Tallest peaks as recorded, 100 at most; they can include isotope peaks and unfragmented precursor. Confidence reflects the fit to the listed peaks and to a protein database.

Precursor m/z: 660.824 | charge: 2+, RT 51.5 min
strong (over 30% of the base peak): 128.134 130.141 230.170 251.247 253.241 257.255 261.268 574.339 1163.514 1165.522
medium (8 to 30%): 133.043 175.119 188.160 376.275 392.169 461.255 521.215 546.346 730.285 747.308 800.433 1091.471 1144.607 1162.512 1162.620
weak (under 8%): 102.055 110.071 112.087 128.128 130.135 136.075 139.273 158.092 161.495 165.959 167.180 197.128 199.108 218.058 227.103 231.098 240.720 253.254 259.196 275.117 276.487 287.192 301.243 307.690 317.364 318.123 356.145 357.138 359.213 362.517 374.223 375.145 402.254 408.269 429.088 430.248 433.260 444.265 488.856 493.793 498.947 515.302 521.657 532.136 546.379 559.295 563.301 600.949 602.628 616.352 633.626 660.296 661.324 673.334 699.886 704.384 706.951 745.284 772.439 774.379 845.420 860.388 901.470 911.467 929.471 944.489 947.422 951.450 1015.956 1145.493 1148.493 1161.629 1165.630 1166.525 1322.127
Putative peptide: (+229.16)-GSSLPEEGC(+57.02)R, probability 99%
Formula: C50[13C]4H90N15[15N]O20S
Theoretical neutral mass: 1319.6343 Da
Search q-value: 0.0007
Observed mass: 1319.633 Da
Order taken from the database: P5-E6, G8-C9
Explained peaks:
immonium E: 102.055
immonium R-17: 112.087
reporter ion: 128.128
reporter ion: 128.134
reporter ion: 130.135
reporter ion: 130.141
immonium C(cam): 133.043
y1-17: 158.092
y1: 175.119
cleaved tag: 230.170
a1: 259.196
b1: 287.192
y2-17: 318.123
b2: 374.223
y3-17: 375.145
y3: 392.169
a3: 433.260
b3: 461.255
y4: 521.215
a4: 546.346
b4: 574.339
y6-17: 730.285
y6: 747.308
a6: 772.439
b6: 800.433
y7: 860.388
b7-18: 911.467
b7: 929.471
y8: 947.422

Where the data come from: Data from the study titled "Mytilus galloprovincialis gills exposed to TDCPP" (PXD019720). The biological material was derived from Mytilus galloprovincialis. The sample: run type: fraction series; material: gills; mixed conditions: control, solvent control (acetone) and TDCPP 10 µg/L at 7 and 28 days; extract: high pH reversed-phase peptide fraction; fraction: fraction 1. The proteins were cleaved with trypsin. The instrument used was LTQ Orbitrap Elite.